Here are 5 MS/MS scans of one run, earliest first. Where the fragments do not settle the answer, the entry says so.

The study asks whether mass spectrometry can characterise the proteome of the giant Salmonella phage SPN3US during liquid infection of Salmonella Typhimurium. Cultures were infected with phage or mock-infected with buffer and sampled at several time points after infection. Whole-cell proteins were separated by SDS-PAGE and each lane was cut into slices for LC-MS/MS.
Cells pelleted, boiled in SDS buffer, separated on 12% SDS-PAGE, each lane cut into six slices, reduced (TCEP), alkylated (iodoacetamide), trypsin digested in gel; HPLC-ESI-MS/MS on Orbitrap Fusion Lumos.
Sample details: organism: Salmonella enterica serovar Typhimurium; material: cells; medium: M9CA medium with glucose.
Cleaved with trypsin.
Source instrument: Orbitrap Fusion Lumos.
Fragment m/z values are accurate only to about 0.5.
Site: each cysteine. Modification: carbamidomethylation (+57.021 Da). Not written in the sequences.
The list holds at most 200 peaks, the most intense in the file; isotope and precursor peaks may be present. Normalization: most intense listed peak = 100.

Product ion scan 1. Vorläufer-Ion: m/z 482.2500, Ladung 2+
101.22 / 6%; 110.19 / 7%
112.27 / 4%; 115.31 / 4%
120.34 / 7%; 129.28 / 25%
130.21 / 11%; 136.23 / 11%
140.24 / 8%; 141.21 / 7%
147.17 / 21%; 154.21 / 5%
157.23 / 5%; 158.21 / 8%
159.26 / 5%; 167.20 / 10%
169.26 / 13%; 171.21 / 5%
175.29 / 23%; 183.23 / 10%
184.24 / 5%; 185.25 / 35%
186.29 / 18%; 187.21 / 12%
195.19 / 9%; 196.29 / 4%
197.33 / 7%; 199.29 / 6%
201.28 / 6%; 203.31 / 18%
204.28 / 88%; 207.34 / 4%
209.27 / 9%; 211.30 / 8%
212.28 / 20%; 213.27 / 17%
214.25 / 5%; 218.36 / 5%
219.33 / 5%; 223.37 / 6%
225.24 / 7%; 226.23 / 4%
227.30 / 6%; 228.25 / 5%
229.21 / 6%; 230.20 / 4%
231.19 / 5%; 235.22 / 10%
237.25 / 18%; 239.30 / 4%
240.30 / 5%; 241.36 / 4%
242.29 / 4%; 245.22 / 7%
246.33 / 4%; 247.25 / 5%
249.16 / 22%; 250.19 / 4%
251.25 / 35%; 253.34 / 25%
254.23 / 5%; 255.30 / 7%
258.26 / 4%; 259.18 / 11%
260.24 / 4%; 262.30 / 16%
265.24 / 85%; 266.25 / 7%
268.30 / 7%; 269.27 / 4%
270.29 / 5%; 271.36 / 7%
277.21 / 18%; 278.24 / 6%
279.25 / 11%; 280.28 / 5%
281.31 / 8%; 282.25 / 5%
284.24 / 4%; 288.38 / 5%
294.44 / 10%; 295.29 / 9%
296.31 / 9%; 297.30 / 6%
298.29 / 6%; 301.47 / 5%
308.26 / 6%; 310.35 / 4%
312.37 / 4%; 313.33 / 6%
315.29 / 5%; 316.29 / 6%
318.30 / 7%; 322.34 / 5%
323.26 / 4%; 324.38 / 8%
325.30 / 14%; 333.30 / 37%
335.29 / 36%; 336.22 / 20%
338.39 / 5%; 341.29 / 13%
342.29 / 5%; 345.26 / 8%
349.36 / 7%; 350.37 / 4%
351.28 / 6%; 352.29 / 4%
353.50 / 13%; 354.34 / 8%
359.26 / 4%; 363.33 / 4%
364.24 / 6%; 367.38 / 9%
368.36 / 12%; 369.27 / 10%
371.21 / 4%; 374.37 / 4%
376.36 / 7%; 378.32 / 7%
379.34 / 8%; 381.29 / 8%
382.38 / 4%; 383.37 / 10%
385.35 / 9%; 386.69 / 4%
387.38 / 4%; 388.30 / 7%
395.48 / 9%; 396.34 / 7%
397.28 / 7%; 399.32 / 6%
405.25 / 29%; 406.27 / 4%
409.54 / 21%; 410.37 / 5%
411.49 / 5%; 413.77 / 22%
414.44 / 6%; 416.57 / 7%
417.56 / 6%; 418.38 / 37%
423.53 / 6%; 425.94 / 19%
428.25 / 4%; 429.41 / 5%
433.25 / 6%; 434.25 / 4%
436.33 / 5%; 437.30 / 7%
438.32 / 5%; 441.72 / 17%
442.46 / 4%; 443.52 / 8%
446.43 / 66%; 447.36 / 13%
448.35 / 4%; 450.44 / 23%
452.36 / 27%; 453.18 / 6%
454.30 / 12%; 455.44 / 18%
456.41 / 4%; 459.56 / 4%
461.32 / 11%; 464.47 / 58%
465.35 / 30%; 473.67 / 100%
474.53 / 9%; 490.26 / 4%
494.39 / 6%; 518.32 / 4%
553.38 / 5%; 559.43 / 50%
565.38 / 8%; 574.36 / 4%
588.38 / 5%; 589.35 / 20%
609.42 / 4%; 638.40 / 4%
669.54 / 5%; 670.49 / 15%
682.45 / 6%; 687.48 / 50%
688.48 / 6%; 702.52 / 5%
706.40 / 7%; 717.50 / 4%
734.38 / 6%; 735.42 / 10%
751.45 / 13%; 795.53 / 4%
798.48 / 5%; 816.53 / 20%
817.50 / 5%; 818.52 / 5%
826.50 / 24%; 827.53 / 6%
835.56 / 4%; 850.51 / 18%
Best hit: M[Oxidation]EQILASR
Confidence in the match: 95%
Marked peaks:
| m/z | ion |
|---|---|
| 473.67 | precursor-H2O^2 |
| 446.43 | y4 |
| 559.43 | y5 |
| 687.48 | y6 |
| 333.30 | y3 |
| 405.25 | b3 |
| 175.29 | y1 |
| 249.16 | a2 |
| 816.53 | y7 |
| 277.21 | b2 |
| 262.30 | y2 |
| 670.49 | y6-NH3 |
| 447.36 | y4 13C |
| 259.18 | b2-H2O |
| 688.48 | y6 13C |
| 817.50 | y7 13C |
| 669.54 | y6-H2O |
| 702.52 | b6 |
| 518.32 | b4 |
| 406.27 | b3 13C |

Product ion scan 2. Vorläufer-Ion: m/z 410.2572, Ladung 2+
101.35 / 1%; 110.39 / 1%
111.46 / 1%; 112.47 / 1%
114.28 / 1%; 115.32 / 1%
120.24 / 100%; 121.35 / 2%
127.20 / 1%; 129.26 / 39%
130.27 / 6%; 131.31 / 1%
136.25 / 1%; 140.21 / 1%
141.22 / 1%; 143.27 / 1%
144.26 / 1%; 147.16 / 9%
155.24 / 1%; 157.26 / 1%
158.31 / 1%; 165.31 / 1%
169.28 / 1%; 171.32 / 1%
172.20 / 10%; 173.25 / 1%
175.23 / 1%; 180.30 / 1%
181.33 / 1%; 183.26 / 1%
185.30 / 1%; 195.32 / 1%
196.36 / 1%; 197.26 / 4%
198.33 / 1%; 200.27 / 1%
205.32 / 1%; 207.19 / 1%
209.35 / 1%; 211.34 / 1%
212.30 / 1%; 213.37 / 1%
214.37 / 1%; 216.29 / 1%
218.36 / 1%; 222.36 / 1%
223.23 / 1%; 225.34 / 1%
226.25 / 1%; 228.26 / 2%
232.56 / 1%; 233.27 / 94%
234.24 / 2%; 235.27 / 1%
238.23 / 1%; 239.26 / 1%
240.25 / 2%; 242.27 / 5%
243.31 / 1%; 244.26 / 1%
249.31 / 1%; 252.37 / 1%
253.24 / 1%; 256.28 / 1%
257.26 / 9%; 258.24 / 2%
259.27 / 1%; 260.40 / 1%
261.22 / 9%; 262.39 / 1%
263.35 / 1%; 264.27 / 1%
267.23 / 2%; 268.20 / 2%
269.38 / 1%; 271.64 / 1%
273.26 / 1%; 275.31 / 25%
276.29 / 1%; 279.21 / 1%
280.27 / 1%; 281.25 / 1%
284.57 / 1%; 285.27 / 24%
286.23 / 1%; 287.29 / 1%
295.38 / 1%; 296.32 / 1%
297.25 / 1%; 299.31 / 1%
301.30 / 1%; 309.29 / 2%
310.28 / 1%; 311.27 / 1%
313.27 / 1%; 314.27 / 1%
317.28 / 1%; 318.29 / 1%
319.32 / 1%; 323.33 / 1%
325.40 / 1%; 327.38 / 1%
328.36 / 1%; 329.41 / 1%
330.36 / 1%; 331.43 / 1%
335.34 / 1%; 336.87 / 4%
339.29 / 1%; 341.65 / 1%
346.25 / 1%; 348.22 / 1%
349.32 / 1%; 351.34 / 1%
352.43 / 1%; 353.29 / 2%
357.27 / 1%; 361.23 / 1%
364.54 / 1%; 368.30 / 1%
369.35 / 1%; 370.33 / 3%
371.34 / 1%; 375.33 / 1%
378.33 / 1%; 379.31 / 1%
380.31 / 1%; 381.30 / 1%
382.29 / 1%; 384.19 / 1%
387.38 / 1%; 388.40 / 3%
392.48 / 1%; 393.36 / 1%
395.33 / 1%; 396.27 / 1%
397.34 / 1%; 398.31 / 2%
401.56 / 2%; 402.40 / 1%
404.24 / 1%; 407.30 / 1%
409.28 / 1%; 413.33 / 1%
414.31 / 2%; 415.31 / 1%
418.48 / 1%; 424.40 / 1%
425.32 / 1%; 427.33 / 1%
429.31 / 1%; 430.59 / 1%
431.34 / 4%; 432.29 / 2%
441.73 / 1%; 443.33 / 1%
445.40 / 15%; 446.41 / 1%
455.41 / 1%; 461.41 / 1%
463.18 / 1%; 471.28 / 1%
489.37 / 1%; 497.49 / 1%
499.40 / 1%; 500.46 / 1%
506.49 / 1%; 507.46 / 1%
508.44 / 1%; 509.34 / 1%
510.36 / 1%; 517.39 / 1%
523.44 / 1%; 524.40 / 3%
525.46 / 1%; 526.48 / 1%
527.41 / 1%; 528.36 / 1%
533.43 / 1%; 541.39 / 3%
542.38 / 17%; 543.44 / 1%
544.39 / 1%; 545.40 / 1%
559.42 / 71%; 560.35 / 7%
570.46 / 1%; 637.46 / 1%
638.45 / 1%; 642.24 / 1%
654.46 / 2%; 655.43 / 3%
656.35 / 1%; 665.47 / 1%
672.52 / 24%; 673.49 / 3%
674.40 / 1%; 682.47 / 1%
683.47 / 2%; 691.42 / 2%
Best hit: FINGLKK
Confidence in the match: 95%
Marked peaks:
| m/z | ion |
|---|---|
| 233.27 | a2 |
| 559.42 | y5 |
| 129.26 | y1-H2O |
| 275.31 | y2 |
| 672.52 | y6 |
| 542.38 | y5-NH3 |
| 445.40 | y4 |
| 261.22 | b2 |
| 147.16 | y1 |
| 257.26 | y2-H2O |
| 560.35 | y5 13C |
| 336.87 | y6^2 |
| 541.39 | y5-H2O |
| 388.40 | y3 |
| 370.33 | y3-H2O |
| 673.49 | b6 |
| 432.29 | b4 |
| 543.44 | y5-NH3 13C |
| 446.41 | y4 13C |
| 371.34 | y3-H2O 13C |
| 674.40 | b6 13C |

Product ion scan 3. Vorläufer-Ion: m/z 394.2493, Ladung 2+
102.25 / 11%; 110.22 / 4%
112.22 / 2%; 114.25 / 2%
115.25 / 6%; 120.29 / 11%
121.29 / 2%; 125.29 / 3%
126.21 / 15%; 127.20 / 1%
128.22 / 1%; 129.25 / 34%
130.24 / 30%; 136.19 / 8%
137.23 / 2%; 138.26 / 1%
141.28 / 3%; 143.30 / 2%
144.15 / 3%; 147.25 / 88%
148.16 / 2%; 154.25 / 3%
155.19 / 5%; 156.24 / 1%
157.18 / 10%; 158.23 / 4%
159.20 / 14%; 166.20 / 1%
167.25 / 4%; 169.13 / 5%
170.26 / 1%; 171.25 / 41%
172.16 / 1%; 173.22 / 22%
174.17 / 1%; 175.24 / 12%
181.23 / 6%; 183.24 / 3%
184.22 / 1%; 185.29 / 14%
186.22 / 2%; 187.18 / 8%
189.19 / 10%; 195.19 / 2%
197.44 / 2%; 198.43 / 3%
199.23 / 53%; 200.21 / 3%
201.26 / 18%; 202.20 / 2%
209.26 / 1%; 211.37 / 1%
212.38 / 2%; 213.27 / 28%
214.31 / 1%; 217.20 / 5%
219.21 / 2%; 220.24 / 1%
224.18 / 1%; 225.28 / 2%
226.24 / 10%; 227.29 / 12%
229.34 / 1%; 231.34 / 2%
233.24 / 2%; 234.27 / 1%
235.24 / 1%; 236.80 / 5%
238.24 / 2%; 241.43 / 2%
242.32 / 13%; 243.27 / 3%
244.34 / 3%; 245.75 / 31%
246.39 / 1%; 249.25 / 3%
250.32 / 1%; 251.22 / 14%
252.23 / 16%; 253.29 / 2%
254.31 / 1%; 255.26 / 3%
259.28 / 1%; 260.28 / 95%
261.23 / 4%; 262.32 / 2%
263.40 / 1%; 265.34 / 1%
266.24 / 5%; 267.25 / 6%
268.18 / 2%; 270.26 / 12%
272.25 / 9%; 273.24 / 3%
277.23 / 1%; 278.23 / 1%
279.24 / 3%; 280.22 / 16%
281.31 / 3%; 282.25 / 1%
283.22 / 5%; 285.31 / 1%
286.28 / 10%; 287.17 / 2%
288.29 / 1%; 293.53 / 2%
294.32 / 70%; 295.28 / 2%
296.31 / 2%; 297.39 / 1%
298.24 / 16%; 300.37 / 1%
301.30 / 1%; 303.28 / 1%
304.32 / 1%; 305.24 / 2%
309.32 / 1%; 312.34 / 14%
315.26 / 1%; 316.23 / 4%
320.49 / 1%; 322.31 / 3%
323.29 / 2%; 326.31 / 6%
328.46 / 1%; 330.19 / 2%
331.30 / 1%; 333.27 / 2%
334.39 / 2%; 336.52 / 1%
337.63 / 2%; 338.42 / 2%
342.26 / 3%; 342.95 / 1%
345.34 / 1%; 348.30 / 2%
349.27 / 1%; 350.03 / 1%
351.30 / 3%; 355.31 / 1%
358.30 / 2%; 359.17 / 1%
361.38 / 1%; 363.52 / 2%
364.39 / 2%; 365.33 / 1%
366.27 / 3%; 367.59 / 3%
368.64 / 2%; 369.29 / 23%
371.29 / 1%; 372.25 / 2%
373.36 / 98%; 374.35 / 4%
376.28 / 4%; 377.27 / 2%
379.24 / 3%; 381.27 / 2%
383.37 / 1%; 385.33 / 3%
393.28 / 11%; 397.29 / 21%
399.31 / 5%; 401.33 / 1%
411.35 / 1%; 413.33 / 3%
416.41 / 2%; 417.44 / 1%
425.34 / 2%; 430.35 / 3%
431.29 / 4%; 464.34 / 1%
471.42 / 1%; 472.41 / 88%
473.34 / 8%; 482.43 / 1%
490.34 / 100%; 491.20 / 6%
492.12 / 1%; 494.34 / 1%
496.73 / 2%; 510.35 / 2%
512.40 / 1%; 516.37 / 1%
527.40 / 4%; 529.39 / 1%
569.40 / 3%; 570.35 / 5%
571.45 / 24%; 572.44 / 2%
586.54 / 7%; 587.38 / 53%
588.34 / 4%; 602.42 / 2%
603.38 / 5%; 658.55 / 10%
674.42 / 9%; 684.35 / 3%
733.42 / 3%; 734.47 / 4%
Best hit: ESVVLLK
Confidence in the match: 90%
Marked peaks:
| m/z | ion |
|---|---|
| 373.36 | y3 |
| 260.28 | y2 |
| 147.25 | y1 |
| 472.41 | y4 |
| 199.23 | b2-H2O |
| 129.25 | y1-H2O |
| 571.45 | y5 |
| 397.29 | b4-H2O |
| 298.24 | b3-H2O |
| 242.32 | y2-H2O |
| 102.25 | a1 |
| 658.55 | y6 |
| 189.19 | a2 |
| 286.28 | y5^2 |
| 473.34 | y4 13C |
| 217.20 | b2 |
| 374.35 | y3 13C |
| 316.23 | b3 |
| 510.35 | b5-H2O |
| 572.44 | y5 13C |

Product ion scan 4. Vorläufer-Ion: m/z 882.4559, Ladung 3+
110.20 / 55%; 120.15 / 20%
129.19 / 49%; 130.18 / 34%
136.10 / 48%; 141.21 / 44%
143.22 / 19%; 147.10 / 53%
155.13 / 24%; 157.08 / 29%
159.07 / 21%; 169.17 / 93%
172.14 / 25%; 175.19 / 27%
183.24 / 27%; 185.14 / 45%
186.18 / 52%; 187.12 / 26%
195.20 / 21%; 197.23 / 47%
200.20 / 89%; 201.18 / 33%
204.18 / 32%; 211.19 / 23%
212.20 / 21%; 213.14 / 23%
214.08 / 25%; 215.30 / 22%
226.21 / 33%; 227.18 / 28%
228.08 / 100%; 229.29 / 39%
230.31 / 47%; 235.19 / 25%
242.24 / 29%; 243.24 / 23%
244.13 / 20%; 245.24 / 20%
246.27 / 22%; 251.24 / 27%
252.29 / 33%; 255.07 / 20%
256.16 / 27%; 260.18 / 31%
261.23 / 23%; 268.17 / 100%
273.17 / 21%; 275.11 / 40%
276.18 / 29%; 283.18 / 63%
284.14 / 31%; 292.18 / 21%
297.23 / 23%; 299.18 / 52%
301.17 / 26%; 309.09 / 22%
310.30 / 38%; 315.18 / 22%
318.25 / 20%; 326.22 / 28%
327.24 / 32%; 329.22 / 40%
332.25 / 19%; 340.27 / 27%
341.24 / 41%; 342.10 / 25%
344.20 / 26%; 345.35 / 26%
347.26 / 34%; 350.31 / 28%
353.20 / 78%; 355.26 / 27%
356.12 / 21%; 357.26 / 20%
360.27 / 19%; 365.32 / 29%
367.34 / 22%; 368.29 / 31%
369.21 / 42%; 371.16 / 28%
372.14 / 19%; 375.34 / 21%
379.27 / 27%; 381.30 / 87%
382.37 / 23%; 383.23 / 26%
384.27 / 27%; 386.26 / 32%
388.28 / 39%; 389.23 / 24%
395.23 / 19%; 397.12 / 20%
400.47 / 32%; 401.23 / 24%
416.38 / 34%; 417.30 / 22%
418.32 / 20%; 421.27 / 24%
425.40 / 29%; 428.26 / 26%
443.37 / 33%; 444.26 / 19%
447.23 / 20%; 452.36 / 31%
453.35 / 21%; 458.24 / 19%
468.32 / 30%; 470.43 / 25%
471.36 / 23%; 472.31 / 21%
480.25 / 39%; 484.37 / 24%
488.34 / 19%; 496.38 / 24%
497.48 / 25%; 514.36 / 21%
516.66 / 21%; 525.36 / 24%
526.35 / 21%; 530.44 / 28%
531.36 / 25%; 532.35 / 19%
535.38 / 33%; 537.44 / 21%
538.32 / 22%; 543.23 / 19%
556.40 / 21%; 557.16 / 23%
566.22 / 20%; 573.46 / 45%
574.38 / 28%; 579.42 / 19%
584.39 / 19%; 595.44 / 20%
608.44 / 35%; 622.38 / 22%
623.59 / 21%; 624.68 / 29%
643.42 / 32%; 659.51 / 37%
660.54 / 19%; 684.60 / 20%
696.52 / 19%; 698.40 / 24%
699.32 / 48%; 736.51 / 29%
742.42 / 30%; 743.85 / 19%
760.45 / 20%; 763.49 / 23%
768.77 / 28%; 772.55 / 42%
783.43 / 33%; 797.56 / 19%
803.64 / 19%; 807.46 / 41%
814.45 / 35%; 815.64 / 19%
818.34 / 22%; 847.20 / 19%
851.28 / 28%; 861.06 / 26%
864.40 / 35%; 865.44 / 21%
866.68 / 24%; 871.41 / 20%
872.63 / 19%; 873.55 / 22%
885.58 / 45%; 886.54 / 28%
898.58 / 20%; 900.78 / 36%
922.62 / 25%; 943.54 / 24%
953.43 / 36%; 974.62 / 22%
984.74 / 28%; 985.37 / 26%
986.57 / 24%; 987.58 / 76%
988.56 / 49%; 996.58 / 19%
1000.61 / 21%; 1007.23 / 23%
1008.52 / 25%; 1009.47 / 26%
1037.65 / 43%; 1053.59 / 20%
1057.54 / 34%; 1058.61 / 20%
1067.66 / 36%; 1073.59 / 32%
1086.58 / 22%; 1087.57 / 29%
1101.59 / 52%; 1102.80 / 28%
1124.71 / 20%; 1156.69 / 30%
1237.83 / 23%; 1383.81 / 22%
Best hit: not identified

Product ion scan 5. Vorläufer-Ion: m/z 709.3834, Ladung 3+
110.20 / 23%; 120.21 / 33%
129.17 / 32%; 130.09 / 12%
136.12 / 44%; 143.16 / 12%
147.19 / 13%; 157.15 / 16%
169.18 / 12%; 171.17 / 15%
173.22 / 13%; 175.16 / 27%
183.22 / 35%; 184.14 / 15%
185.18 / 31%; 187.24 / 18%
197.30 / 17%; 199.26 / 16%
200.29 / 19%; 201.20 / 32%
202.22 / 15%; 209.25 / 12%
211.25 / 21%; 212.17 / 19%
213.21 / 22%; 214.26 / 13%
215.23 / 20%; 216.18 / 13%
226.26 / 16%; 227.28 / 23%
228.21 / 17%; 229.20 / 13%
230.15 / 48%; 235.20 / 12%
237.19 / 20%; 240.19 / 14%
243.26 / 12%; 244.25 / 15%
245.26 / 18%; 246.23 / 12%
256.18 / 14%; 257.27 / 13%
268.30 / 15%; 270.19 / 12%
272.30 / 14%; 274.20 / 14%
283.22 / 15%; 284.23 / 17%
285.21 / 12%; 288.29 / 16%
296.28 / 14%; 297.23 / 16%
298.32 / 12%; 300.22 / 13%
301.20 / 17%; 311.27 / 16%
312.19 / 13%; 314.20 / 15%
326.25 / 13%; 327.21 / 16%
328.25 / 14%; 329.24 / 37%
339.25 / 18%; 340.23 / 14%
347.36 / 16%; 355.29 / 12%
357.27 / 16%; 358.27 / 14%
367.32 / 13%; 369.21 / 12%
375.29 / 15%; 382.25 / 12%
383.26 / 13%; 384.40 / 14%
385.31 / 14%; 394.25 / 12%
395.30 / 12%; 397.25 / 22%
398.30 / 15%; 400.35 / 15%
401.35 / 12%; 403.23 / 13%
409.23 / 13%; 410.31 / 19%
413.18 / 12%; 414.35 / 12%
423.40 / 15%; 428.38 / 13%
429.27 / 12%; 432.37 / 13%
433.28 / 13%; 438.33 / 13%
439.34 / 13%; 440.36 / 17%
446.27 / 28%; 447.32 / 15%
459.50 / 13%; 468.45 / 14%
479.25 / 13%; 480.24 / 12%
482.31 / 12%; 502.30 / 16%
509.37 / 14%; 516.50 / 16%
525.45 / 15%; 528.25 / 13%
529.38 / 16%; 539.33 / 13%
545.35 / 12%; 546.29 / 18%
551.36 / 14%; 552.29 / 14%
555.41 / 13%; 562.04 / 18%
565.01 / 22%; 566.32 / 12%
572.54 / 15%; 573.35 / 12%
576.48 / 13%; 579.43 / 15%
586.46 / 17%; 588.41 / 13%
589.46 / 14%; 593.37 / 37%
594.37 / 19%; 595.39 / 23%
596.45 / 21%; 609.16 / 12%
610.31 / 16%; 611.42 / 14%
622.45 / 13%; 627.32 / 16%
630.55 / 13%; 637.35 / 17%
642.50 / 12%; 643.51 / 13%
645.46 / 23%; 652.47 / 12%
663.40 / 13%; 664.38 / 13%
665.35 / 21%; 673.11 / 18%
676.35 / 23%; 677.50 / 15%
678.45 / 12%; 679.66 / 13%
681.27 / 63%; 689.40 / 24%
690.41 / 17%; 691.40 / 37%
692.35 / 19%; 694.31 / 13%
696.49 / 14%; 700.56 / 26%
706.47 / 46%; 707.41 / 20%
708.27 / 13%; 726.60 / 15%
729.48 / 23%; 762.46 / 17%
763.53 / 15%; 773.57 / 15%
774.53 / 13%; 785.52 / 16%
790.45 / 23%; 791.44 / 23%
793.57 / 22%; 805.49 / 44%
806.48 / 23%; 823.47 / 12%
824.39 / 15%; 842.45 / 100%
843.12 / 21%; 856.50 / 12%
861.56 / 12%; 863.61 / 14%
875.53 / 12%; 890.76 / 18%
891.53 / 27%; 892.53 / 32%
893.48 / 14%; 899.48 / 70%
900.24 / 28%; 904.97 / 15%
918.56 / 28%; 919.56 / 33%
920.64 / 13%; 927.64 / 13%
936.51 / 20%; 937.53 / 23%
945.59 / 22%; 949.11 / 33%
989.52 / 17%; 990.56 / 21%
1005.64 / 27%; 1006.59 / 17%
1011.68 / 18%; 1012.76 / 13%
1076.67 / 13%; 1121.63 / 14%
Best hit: unknown